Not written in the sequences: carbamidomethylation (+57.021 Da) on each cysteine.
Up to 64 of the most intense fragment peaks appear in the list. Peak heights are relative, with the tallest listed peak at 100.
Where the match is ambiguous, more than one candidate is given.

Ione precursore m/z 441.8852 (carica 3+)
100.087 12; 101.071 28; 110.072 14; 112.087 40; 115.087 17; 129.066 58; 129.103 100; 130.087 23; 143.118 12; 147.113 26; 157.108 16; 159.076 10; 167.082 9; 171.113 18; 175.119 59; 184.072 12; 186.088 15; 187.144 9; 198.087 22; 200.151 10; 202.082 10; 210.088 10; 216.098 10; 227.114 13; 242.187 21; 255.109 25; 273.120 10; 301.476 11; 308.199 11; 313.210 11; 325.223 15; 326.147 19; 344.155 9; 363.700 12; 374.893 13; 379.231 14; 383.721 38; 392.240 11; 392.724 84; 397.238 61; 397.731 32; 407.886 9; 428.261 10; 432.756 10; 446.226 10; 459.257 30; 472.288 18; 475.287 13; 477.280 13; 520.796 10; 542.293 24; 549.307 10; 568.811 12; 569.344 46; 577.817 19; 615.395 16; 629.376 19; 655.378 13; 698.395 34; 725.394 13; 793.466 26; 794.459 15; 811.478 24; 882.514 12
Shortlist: no reliable match
Measured neutral mass: 1322.634 Da

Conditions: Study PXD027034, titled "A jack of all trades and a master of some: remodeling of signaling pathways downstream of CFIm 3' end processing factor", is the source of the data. The sample originates from Homo sapiens. Sample conditions: material: cultured cells (cell line). Data were collected on Q Exactive HF.